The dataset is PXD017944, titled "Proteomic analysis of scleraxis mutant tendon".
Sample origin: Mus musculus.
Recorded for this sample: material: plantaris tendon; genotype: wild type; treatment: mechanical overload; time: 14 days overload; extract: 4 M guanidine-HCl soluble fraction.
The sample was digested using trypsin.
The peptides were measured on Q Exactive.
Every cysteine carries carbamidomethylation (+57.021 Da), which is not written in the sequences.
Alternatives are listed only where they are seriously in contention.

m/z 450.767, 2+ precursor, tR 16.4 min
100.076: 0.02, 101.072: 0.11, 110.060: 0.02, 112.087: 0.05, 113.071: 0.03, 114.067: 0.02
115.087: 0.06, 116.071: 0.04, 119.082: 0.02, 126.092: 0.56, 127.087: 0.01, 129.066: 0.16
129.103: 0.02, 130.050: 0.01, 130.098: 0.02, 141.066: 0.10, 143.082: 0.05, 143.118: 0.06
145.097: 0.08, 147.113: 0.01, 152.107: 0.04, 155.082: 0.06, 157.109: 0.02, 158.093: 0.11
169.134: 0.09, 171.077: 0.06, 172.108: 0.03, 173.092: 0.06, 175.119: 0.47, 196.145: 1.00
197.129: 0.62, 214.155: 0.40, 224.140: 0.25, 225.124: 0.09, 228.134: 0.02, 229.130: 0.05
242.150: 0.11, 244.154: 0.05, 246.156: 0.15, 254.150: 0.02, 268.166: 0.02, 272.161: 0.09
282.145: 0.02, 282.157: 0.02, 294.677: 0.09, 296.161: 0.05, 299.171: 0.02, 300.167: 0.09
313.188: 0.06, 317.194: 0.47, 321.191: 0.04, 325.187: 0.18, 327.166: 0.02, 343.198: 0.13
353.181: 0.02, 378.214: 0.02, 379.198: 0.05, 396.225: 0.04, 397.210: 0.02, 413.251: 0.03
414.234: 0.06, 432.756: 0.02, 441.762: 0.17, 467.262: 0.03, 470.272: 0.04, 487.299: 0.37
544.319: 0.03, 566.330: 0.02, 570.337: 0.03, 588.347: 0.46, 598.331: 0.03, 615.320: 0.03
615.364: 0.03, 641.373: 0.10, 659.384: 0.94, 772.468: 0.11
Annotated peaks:
175.12 → y1 +R
487.30 → y4 +PSK
244.15 → y4^2
659.38 → y6 +TA
772.47 → y7 +I
242.15 → b2 +QI
343.20 → b3 +T
414.23 → b4 +A
157.11 → y1-H2O
158.09 → y1-NH3
470.27 → y4-NH3
641.37 → y6-H2O
321.19 → y6-H2O^2
224.14 → b2-H2O
225.12 → b2-NH3
325.19 → b3-H2O
396.23 → b4-H2O
397.21 → b4-NH3
101.07 → a1
214.16 → a2
441.76 → precursor-H2O^2
145.10 → TA-CO internal
155.08 → TA-H2O internal
173.09 → TA internal
313.19 → PSK internal
112.09 → immonium R-NH3
Putative peptide: QITAPSKR
Match confidence: medium
Other candidates: -
Neutral mass: 899.519 Da